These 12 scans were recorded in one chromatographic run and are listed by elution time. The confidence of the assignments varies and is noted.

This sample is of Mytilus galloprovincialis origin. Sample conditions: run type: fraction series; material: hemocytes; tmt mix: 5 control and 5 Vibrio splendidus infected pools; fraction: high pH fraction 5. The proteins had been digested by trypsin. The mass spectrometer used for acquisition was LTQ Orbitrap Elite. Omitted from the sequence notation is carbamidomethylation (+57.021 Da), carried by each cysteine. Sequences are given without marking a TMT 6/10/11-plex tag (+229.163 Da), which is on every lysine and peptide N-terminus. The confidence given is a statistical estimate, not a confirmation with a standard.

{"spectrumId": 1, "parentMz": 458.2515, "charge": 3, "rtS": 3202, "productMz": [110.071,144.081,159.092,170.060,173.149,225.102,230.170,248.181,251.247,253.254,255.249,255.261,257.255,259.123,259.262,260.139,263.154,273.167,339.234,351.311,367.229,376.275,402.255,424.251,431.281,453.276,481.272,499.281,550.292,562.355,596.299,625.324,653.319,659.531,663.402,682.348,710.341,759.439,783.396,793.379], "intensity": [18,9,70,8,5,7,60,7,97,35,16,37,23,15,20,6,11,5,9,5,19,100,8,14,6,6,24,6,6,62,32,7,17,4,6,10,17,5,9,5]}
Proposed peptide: HNNTDWK
Match confidence: 50%
Lower-ranked matches: another sequence or form, 50%
Identified fragments:
ion	m/z
imm. H	110.071
imm. W	159.092
tag ion	230.170
y2-NH3 2+	273.167
a1	339.234
b1	367.229
y1	376.275
a2	453.276
b2	481.272
y2	562.355
b5-H2O	793.379

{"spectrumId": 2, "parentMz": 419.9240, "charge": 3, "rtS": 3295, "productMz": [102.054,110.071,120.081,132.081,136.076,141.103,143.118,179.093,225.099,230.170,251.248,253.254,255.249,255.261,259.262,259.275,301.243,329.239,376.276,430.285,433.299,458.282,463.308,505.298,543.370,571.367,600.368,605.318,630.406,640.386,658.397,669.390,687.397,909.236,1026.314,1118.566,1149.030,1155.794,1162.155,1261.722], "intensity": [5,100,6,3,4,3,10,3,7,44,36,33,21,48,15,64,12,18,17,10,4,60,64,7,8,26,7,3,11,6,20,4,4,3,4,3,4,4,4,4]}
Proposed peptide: VELSHSK
Match confidence: 95%
Identified fragments:
ion	m/z
imm. E	102.054
imm. H	110.071
int SH	225.099
tag ion	230.170
a1	301.243
b1	329.239
y1	376.276
a2	430.285
b2	458.282
y2	463.308
a3	543.370
b3	571.367
y3	600.368
a4	630.406
b4-H2O	640.386
b4	658.397
y4-H2O	669.390
y4	687.397

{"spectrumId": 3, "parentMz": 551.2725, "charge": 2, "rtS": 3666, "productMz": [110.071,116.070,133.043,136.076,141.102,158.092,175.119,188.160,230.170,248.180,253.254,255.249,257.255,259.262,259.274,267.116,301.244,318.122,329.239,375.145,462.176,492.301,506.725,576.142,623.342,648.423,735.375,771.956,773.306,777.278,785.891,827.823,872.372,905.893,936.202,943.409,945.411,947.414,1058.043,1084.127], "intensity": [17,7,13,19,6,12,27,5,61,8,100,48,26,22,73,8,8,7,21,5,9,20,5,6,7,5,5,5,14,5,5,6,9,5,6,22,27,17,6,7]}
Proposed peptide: VYMSGCR
Match confidence: 65%
Lower-ranked matches: another sequence or form, 35%
Identified fragments:
ion	m/z
imm. C(cam)	133.043
imm. Y	136.076
y1-NH3	158.092
y1	175.119
tag ion	230.170
a1	301.244
y2-NH3	318.122
b1	329.239
y3-NH3	375.145
y4-NH3	462.176
b2	492.301
b3	623.342
y6	773.306

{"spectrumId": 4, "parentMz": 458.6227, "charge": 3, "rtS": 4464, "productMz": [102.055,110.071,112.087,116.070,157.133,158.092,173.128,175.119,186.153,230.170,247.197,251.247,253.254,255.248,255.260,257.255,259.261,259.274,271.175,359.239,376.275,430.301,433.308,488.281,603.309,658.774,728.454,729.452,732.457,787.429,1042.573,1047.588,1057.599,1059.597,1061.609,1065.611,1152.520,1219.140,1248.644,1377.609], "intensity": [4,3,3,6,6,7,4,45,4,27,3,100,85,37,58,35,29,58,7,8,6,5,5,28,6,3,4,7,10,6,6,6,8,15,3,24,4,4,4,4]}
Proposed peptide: KAIDEALR
Match confidence: 95%
Identified fragments:
ion	m/z
imm. E	102.055
imm. R-NH3	112.087
y1-NH3	158.092
y1	175.119
tag ion	230.170
y2-NH3	271.175
y3	359.239
y4	488.281
y5	603.309
y7	787.429

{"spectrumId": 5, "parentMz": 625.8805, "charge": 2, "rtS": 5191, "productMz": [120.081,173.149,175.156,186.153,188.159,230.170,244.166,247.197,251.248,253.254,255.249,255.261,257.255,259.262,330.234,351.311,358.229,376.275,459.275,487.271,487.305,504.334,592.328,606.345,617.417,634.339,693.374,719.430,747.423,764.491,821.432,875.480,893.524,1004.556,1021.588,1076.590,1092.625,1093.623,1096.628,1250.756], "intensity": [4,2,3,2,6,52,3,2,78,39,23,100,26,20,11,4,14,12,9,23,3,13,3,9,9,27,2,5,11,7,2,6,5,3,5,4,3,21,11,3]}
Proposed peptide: GAEFLQK
Match confidence: 75%
Lower-ranked matches: QEFLAGK, 10%; another sequence or form, 15%
The fragments do not clearly separate these candidates.
Identified fragments (top candidate):
ion	m/z
imm. F	120.081
tag ion	230.170
a2	330.234
b2	358.229
y1	376.275
a3	459.275
b3	487.271
y2-NH3	487.305
y2	504.334
a4	606.345
y3	617.417
b4	634.339
a5	719.430
b5	747.423
y4	764.491
b6	875.480
y5	893.524
p	1250.756

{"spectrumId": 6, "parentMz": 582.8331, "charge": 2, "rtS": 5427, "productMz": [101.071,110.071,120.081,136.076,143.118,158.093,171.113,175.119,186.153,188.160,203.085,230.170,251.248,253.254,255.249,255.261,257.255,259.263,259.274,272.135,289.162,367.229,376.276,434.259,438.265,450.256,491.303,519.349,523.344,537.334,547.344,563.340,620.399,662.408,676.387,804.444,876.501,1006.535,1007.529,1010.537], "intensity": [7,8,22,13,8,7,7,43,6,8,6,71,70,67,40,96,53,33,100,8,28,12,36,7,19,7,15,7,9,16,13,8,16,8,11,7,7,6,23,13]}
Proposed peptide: FGIEQSVR
Match confidence: 80%
Lower-ranked matches: another sequence or form, 20%
Identified fragments:
ion	m/z
imm. Q	101.071
imm. F	120.081
y1-NH3	158.093
y1	175.119
tag ion	230.170
b2	434.259
a3	519.349
b3	547.344
b4	676.387
b5	804.444

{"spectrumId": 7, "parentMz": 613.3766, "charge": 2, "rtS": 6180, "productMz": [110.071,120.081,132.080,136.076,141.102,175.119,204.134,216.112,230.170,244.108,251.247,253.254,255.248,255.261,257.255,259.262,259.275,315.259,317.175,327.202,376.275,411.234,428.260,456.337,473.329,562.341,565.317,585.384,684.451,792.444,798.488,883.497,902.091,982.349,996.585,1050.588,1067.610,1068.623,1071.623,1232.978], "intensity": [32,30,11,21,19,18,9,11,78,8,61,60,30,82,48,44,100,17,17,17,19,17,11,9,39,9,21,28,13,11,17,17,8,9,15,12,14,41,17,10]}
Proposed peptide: LIEVNPGVR
Match confidence: 90%
Identified fragments:
ion	m/z
y1	175.119
tag ion	230.170
a1	315.259
y4-NH3	411.234
y4	428.260
b2	456.337
b3	585.384
b4	684.451
b5	798.488
y8	883.497

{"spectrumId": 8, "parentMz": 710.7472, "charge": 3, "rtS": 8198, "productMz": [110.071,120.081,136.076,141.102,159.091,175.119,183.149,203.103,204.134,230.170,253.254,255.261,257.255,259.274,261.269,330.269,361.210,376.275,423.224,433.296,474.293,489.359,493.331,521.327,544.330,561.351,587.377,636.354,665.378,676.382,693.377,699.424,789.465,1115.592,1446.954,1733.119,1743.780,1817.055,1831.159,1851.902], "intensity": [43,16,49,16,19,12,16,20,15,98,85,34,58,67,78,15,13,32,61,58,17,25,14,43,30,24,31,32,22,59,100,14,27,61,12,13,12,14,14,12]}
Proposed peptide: no peptide assigned

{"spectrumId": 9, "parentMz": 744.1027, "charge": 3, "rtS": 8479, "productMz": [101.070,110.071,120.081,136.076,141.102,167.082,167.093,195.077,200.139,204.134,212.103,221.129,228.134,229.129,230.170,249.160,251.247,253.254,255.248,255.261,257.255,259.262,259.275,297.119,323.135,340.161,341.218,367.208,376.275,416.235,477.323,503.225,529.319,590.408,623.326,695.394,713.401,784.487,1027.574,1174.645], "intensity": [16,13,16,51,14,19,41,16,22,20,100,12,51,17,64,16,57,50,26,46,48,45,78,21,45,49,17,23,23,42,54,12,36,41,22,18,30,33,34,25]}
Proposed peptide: unidentified

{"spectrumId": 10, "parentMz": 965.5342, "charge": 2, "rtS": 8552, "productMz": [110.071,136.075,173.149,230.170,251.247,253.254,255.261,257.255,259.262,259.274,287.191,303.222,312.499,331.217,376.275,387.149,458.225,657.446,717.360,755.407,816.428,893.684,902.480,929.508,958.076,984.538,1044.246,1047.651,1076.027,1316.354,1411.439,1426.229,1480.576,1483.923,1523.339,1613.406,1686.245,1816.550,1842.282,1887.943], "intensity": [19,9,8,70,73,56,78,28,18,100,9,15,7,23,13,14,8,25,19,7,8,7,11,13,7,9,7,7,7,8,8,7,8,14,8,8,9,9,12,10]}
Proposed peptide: TPSSDVLVFDYTK
Match confidence: 95%
Identified fragments:
ion	m/z
imm. Y	136.075
tag ion	230.170
a1	303.222
b1	331.217
y1	376.275
b5	717.360
y4	755.407
b6	816.428
y5	902.480
b7	929.508

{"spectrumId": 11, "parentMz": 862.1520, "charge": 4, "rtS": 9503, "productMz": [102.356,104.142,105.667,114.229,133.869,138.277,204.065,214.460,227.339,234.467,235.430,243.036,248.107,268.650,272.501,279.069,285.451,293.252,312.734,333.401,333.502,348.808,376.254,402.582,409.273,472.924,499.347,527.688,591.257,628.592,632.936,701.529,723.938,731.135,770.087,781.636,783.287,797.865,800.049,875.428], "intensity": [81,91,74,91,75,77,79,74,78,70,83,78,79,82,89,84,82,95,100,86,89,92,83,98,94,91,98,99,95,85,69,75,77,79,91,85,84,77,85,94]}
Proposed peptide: no confident match

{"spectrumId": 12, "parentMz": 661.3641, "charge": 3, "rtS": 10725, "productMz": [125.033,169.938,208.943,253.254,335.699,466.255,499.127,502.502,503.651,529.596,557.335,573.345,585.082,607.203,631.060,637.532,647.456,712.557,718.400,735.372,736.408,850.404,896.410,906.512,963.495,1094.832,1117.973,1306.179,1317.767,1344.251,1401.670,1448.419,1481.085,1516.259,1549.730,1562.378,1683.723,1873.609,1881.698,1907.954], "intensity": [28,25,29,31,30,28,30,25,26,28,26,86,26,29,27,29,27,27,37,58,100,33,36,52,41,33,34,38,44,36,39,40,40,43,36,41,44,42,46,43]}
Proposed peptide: ELTYVAIIDENGIFR
Match confidence: 90%
Identified fragments:
ion	m/z
b3	573.345
b4-H2O	718.400
y6	735.372
b4	736.408
y7	850.404
b6	906.512
y8	963.495